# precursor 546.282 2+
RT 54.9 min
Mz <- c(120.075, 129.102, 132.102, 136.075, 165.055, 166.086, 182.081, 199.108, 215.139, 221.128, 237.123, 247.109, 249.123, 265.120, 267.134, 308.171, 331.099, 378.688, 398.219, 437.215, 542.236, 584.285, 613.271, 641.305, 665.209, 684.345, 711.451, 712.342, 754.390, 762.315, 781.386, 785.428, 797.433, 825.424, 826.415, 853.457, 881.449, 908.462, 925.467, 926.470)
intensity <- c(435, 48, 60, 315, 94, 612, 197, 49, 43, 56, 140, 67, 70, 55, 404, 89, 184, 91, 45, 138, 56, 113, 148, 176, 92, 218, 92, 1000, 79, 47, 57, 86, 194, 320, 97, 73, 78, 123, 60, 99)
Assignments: y1+ (166.09), y2+ (267.13), b3+ (308.17), b4+ (437.22), b5+ (584.29), b6+ (641.31), b7+ (712.34), b8+ (825.42), b9+ (926.47), y2-H2O+ (249.12), b9-H2O+ (908.46), a7+ (684.35), a8+ (797.43), IT internal (215.14)
Interpretation: VAHEFGAITF
Probability: 99%
Runners-up: none
Modifications: none; Calculated mass: 1090.5447 Da; Matched intensity: 56%; Backbone bonds with an ion: 7 of 9; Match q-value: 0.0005; Precursor neutral mass: 1090.549 Da; Order not fixed by the main ion series: V1-H3

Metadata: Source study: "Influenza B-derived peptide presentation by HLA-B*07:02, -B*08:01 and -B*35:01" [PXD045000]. This sample is of Homo sapiens origin. Conditions of this sample: strain: C1R.B*35:01; material: B-lymphoblastoid cells; genotype: transfected with HLA-B*35:01; treatment: uninfected; extract: HLA class I peptides immunopurified with W6/32 antibody; fraction: pool 7. Protease: none. The spectra were recorded on Q Exactive.